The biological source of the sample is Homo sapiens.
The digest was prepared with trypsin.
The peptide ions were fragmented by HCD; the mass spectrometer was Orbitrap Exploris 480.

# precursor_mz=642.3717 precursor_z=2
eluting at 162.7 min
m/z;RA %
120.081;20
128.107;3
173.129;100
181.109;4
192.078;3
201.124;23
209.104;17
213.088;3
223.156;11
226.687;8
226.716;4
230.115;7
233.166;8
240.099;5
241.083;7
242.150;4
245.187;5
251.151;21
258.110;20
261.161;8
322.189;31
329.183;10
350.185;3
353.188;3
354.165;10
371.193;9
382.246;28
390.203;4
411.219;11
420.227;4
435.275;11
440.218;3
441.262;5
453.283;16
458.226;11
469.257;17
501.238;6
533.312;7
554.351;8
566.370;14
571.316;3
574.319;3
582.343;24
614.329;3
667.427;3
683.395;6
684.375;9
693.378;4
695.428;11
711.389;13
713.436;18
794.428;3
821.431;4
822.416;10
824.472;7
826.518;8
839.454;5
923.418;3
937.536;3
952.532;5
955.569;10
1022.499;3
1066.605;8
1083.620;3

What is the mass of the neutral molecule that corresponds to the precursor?
Neutral mass: 1282.729 Da; formula: (m/z − 1.00728) × 2.

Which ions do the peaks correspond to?
245.187,y2 +IL
382.246,y3 +H
453.283,y4 +A
566.370,y5 +L
713.436,y6 +F
826.518,y7 +L
955.569,y8 +E
1083.620,y9 +Q
201.124,b2 +SL
329.183,b3 +Q
458.226,b4 +E
571.316,b5 +L
435.275,y4-H2O
1066.605,y9-NH3
533.312,y9-H2O++
440.218,b4-H2O
173.129,a2
181.109,AH-CO internal
209.104,AH internal
223.156,HI-CO internal
230.115,QE-CO internal
233.166,LF-CO internal
240.099,QE-H2O internal
242.150,LQ internal
251.151,HI internal
258.110,QE internal
261.161,LF internal
322.189,LAH internal
371.193,LQE internal
390.203,ELF internal
469.257,FLAH internal
120.081,immonium F

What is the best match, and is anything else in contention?
SLQELFLAHIL (99%)

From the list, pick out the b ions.
b2, b3, b4 and b5.

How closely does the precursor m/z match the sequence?
We calculate m/z 642.3715, so the error is +0.3 ppm.